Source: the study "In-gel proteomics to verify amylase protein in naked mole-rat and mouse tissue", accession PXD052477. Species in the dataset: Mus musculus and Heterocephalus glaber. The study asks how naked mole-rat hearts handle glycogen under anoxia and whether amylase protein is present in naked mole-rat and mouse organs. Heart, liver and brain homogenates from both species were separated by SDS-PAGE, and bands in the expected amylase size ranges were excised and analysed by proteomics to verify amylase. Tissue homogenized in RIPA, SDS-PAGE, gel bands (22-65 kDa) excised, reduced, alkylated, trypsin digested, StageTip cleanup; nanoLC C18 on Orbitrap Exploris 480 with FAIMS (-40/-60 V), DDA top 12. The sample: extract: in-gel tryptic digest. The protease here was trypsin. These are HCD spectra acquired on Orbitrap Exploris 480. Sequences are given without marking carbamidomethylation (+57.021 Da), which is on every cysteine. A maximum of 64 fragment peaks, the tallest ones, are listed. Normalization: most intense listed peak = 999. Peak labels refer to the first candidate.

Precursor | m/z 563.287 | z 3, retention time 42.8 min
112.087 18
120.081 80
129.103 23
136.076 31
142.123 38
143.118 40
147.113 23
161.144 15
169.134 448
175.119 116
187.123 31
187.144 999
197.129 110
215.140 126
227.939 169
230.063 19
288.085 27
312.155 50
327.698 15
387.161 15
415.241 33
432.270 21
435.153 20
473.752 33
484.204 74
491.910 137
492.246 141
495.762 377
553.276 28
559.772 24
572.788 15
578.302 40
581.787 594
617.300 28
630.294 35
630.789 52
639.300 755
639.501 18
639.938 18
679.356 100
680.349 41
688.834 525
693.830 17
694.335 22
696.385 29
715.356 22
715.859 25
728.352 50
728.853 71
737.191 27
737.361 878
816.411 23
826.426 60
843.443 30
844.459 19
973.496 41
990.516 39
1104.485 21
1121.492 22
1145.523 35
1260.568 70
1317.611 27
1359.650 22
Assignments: 175.119: y1; 432.270: y3; 696.385: y5; 843.443: y6; 990.516: y7; 495.762: y7^2+; 553.276: y8^2+; 581.787: y9^2+; 639.300: y10^2+; 688.834: y11^2+; 737.361: y12^2+; 491.910: y12^3+; 215.140: b2; 415.241: y3-17; 578.302: y4-17; 679.356: y5-17; 826.426: y6-17; 973.496: y7-17; 1260.568: y10-17; 630.294: y10-18^2+; 630.789: y10-17^2+; 728.352: y12-18^2+; 728.853: y12-17^2+; 197.129: b2-18; 187.144: a2; 288.085: internal-DGD; 312.155: internal-PVD; 435.153: internal-DGDF; 484.204: internal-PVDGD; 112.087: Imm-R-17; 120.081: Imm-F; 136.076: Imm-Y; 492.246: y12^3+ M+1
Match: TIPVDGDFFTYTRR
P(correct): 99%
Could also be: none close
Modifications: none; Formula: C77H114N20O23; Theoretical neutral mass: 1686.8366 Da; Explained intensity: 82%; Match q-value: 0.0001; Measured neutral mass: 1686.839 Da